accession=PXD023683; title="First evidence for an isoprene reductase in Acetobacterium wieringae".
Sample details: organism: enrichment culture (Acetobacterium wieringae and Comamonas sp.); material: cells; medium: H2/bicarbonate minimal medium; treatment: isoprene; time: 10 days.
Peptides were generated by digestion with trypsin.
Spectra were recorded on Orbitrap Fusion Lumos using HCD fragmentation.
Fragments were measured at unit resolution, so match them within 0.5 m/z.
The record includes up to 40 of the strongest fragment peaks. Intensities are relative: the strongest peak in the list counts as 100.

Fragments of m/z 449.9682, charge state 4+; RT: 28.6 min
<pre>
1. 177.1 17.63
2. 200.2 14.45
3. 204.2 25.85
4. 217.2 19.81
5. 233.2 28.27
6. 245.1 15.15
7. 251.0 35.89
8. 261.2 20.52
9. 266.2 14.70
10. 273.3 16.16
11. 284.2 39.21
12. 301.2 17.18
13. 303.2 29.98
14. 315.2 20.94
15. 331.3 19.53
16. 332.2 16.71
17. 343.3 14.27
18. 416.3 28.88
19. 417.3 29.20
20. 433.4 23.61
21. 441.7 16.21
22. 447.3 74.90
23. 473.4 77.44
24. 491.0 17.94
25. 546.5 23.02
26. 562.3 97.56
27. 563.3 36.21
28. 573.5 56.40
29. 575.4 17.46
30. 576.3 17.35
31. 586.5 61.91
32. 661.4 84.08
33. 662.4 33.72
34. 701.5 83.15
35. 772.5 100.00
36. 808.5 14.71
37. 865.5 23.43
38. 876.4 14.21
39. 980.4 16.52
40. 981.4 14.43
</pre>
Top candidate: LKPYADEDGFVDYHK
How sure: firm
Modified residues: none
Calculated monoisotopic mass: 1795.8417 Da
Precursor error: +1.1 ppm
Cleavages seen: 8 of 14
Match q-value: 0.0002
Order taken from the database: L1-A5, D6-E7, H14-K15
Peak annotations:
284.2	y2+ +HK
447.3	y3+ +Y
562.3	y4+ +D
661.4	y5+ +V
331.3	y5++
808.5	y6+ +F
865.5	y7+ +G
433.4	y7++
980.4	y8+ +D
491.0	y8++
573.5	b5+
266.2	y2-H2O+
546.5	y9-H2O++
563.3	y4+ 13C
662.4	y5+ 13C